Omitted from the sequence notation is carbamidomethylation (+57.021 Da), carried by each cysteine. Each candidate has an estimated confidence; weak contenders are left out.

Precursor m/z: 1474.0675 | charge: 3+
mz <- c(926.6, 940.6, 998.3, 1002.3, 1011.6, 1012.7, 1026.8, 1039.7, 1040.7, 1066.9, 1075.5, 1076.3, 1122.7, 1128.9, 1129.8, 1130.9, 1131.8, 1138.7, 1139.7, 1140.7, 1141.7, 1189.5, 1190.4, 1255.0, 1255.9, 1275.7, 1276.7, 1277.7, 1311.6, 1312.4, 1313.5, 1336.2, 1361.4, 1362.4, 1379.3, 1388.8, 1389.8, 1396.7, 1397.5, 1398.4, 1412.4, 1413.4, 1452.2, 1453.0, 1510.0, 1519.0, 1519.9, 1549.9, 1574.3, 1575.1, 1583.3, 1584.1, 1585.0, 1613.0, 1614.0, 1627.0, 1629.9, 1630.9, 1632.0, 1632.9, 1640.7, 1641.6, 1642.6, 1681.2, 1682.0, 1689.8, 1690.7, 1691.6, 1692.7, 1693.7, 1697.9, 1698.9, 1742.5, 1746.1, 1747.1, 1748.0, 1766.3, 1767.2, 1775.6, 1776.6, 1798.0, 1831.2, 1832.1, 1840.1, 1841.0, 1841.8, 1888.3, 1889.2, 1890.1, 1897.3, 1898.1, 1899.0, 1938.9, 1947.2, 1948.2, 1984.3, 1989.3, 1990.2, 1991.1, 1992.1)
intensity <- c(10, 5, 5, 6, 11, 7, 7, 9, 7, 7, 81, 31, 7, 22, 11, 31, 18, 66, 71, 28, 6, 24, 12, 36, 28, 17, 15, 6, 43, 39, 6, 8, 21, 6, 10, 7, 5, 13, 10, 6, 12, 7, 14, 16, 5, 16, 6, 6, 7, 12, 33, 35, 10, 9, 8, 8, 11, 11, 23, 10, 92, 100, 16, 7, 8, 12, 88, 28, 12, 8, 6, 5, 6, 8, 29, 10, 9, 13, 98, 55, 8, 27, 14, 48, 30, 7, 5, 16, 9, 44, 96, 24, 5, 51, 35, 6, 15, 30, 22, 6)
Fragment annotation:
ion	m/z
y32++	1775.6
y29++ or b30++	1640.7
y30++	1690.7
y19++	1075.5
y10 or y20++	1139.7
b11	1138.7
y35++	1947.2
y33++	1840.1
y34++	1897.3
y23++	1311.6
y22++	1255.0
y28++	1583.3
y31++	1747.1
y21++	1189.5
y24++	1361.4
y27++	1519.0
y25++	1396.7
b9	926.6
y37+++	1379.3
b10	1039.7
b15	1627.0
y36+++	1336.2
y28-H2O++	1574.3
b10 isotope	1040.7
b16	1697.9
b36++	1984.3
b16 isotope	1698.9
Suggested sequence: IAVELVDEGLVDEDEAVLMVEPGHLDQLLHPQFAN(+0.98)EAAYK with an M+2 precursor, 60%; else IAVELVDEGLVDEDEAVLMVEPGHLDQLLHPQ(+0.98)FANEAAYK with an M+2 precursor, 15%; else IAVELVDEGLVDEDEAVLMVEPGHLDQ(+0.98)LLHPQFANEAAYK with an M+2 precursor, 10%
From protein: pyruvate, phosphate dikinase (CHLRE_17g734548v5, A0A2K3CR97) | Residues: 431-470 | Taxon: Chlamydomonas reinhardtii

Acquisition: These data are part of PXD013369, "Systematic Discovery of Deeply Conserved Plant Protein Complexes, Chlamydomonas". Sampled organism(s): Chlamydomonas reinhardtii. The sample: run type: fraction series; material: whole cells; fraction: 50. Digestion enzyme: trypsin. Fragmented using CID. Low-resolution MS/MS; allow 0.5 m/z on fragment masses.